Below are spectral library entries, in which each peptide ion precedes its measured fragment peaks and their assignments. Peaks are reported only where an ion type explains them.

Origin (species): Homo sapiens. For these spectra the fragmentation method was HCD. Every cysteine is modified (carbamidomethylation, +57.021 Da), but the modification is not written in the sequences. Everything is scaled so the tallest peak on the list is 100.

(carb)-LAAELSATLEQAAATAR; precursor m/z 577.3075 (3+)
101.071  9.46% [immonium Q]; 102.055  22.10% [immonium E]; 115.086  13.01% [internal-AA-28]
129.102  85.04% [a1]; 143.081  13.33% [internal-AA]; 157.097  86.65% [b1]
175.118  16.56% [y1]; 187.144  9.61% [internal-TL-28]; 201.086  21.26% [internal-AE]
201.123  13.31% [internal-LS]; 215.139  19.93% [internal-TL]; 228.133  100.00% [b2]
243.133  46.70% [internal-EL]; 246.156  7.83% [y2]; 272.123  21.86% [internal-AAE]
299.170  45.29% [b3]; 329.145  18.83% [internal-EQA]; 335.684  10.86% [y7-18(2+)]
347.203  21.72% [y3]; 385.206  9.58% [internal-AAEL]; 400.221  7.51% [a4]
418.239  44.09% [y4]; 428.212  59.94% [b4]; 489.276  72.81% [y5]
541.298  10.34% [b5]; 560.313  59.17% [y6]; 671.345  9.11% [y7-17]
688.370  56.96% [y7]; 799.399  7.55% [y8-18]; 817.413  49.16% [y8]
930.505  25.20% [y9]; 1031.540  17.51% [y10]; 1102.577  10.28% [y11]
1189.611  11.30% [y12]
Confidence: 0.99

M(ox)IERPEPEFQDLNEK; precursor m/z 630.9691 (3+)
120.081  60.23% [immonium F]; 129.102  42.10% [y1-18]; 130.087  11.14% [y1-17]
147.113  36.77% [y1]; 233.132  62.28% [a2]; 261.127  11.30% [b2]
386.687  10.61% [b6(2+)]; 390.198  27.45% [y3]; 485.263  10.31% [y4-18]
503.285  27.11% [y4]; 560.274  31.63% [y9(2+)]; 609.633  57.78% [precursor-64(3+)]
609.969  100.00% [precursor-64(3+) M+1]; 618.310  38.52% [y5]; 625.299  12.79% [precursor-17(3+)]
708.371  9.08% [b6-64]; 729.346  25.69% [y6-17]; 746.371  31.05% [y6]
751.370  8.01% [y12(2+)]; 772.361  59.07% [b6]; 806.879  11.50% [y13-18(2+)]
815.887  53.07% [y13(2+)]; 875.439  10.23% [y7-18]; 893.435  45.64% [y7]
934.466  21.79% [b8-64]; 998.469  27.58% [b8]; 1022.489  12.39% [y8]
1119.525  10.97% [y9]
Confidence: 0.99

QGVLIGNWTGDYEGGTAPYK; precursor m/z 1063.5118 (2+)
129.102  8.97% [y1-18]; 147.113  9.26% [y1]; 159.092  10.36% [immonium W]
168.077  8.00% [b2-18]; 169.060  8.47% [b2-17]; 186.087  22.18% [b2]
233.128  11.21% [internal-PY-28]; 257.161  13.88% [a3]; 261.123  7.93% [internal-PY]
267.145  11.41% [b3-18]; 268.129  15.38% [b3-17]; 270.181  12.57% [internal-GVL]
285.155  100.00% [b3]; 310.176  13.81% [y2]; 370.243  9.14% [a4]
380.230  17.74% [b4-18]; 381.212  31.91% [b4-17]; 398.238  26.10% [b4]
407.228  60.79% [y3]; 478.264  16.91% [y4]; 494.297  10.14% [b5-17]
636.333  10.96% [y6]; 693.354  20.76% [y7]; 822.393  13.78% [y8]
985.459  19.86% [y9]; 1157.507  19.57% [y11]; 1258.556  26.95% [y12]
Confidence: 0.99

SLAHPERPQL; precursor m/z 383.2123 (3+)
110.072  21.81% [immonium H]; 173.128  51.03% [a2]; 181.108  14.50% [internal-AH-28]
201.123  3.53% [b2]; 209.103  44.48% [internal-AH]; 322.187  7.51% [internal-LAH]
340.186  1.02% [y3-17]; 357.213  3.05% [y3]; 370.208  5.73% [y6(2+)]
438.738  8.38% [y7(2+)]; 474.257  5.39% [y8(2+)]; 513.318  3.15% [y4]
530.802  3.86% [y9(2+)]; 608.316  2.17% [internal-PERPQ]; 642.357  4.52% [y5]
722.383  4.87% [y6-17]; 739.410  100.00% [y6]
Confidence: 0.99